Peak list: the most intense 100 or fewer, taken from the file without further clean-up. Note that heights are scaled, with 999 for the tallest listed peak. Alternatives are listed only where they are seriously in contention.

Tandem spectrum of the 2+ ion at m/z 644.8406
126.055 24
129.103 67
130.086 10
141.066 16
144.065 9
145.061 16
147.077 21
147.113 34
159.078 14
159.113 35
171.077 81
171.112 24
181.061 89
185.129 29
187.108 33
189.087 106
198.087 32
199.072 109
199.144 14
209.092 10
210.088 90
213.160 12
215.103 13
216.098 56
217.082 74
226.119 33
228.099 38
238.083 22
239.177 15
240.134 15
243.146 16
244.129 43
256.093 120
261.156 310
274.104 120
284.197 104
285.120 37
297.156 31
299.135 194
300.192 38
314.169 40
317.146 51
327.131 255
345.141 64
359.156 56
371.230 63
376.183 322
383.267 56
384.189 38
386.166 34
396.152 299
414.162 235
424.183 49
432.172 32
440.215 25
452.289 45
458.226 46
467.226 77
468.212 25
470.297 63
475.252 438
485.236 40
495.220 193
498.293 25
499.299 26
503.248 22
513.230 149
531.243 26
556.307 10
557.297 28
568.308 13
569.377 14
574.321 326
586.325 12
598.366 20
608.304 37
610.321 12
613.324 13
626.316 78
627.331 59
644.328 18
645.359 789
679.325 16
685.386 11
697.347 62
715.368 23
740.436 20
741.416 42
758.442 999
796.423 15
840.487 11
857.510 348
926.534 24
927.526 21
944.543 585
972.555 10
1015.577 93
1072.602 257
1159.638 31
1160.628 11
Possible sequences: {"ESGASVLAVVDNK": "99%"}
Modified residues: none
Precursor error: -0.3 ppm
Backbone bonds with an ion: 11 of 12
Source protein: Cystathionine beta-synthase (LOC113504890, A0A7E5WSQ6)
Position in protein: 399-411
Protein's organism: Trichoplusia ni
Order not fixed by the main ion series: L7-A8
Matched peaks:
y1-H2O: 129.103
y1-NH3: 130.086
internal AS-H2O: 141.066
internal SG: 145.061
y1: 147.113
internal AS: 159.078
internal SV-CO: 159.113
internal AV: 171.112
internal LA: 185.129
internal SV: 187.108
a2: 189.087
internal SGA-H2O: 198.087
b2-H2O: 199.072
internal VV: 199.144
internal VL: 213.160
internal VD: 215.103
internal SGA: 216.098
b2: 217.082
y2-H2O: 243.146
y2-NH3: 244.129
b3-H2O: 256.093
y2: 261.156
b3: 274.104
internal VLA: 284.197
internal SVL: 300.192
internal VVD: 314.169
a4: 317.146
b4-H2O: 327.131
b4: 345.141
y3-NH3: 359.156
internal ASVL: 371.230
y3: 376.183
internal VLAV: 383.267
b5-H2O: 414.162
b5: 432.172
y4-NH3: 458.226
y4: 475.252
a6: 503.248
b6-H2O: 513.230
b6: 531.243
y5-H2O: 556.307
y5-NH3: 557.297
y5: 574.321
b7-H2O: 626.316
b8-H2O: 697.347
b8: 715.368
y7-H2O: 740.436
y7-NH3: 741.416
y7: 758.442
b9-H2O: 796.423
y8-NH3: 840.487
y8: 857.510
y9-H2O: 926.534
y9: 944.543
y10: 1015.577
y11: 1072.602
y12: 1159.638

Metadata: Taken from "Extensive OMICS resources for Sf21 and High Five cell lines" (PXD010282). Species in the dataset: Spodoptera frugiperda and Trichoplusia ni. Digested with trypsin. Where isotope peaks gave a fragment's charge, it was converted to its singly charged m/z.